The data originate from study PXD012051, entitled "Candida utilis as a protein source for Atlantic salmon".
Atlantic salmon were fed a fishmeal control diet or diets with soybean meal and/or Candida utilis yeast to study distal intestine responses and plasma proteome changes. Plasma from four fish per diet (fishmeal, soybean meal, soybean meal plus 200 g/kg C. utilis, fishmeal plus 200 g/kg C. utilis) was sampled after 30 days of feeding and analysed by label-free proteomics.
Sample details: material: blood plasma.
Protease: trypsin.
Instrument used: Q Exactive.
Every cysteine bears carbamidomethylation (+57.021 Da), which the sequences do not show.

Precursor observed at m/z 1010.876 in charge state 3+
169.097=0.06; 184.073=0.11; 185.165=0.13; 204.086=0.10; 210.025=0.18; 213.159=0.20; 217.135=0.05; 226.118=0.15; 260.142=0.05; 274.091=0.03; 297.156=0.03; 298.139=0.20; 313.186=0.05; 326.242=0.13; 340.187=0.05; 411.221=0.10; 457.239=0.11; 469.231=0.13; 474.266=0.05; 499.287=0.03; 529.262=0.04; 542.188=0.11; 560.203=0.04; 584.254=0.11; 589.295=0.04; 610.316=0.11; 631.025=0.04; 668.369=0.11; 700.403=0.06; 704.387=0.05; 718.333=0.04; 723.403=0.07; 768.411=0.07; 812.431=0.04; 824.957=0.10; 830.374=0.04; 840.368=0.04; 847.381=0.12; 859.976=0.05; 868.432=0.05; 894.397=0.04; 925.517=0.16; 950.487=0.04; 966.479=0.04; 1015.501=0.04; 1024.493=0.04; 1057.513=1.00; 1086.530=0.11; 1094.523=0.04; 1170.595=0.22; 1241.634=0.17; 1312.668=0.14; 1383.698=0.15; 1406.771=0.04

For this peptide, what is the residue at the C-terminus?
K = lysine.

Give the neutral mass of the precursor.
Neutral mass: 3029.606 Da; formula: (m/z − 1.00728) × 3.

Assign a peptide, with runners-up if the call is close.
1) LVLMKDPQPAELAQLAAALPIEEDQQAK [almost certain]

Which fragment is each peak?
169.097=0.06 internal PA; 184.073=0.11 ?; 185.165=0.13 a2+; 204.086=0.10 ?; 210.025=0.18 ?; 213.159=0.20 b2+; 217.135=0.05 ?; 226.118=0.15 internal PQ; 260.142=0.05 internal MK; 274.091=0.03 ?; 297.156=0.03 internal QPA; 298.139=0.20 internal PAE; 313.186=0.05 internal LAQ; 326.242=0.13 b3+; 340.187=0.05 internal PIE; 411.221=0.10 internal PAEL; 457.239=0.11 y4-NH3+; 469.231=0.13 internal PIEE; 474.266=0.05 y4+; 499.287=0.03 ?; 529.262=0.04 y9++; 542.188=0.11 ?; 560.203=0.04 ?; 584.254=0.11 internal PIEED; 589.295=0.04 y5+; 610.316=0.11 internal PAELAQ; 631.025=0.04 ?; 668.369=0.11 b12++; 700.403=0.06 b6+; 704.387=0.05 ?; 718.333=0.04 y6+; 723.403=0.07 ?; 768.411=0.07 ?; 812.431=0.04 ?; 824.957=0.10 ?; 830.374=0.04 ?; 840.368=0.04 ?; 847.381=0.12 y7+; 859.976=0.05 b16++; 868.432=0.05 ?; 894.397=0.04 ?; 925.517=0.16 b8+; 950.487=0.04 ?; 966.479=0.04 ?; 1015.501=0.04 ?; 1024.493=0.04 ?; 1057.513=1.00 y9+; 1086.530=0.11 ?; 1094.523=0.04 ?; 1170.595=0.22 y10+; 1241.634=0.17 y11+; 1312.668=0.14 y12+; 1383.698=0.15 y13+; 1406.771=0.04 b13+

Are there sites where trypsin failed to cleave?
1, after K5.

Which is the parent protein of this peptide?
Apolipoprotein B-100 (LOC123723740, A0A1S3M8S7), residues 548 to 575; it is shared, with other genes numbering 1.

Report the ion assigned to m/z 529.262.
m/z 529.262 is due to y9++, that is, the last 9 residues (PIEEDQQAK), charge 2+.

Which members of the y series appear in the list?
y4, y5, y6, y7, y9, y10, y11, y12 and y13.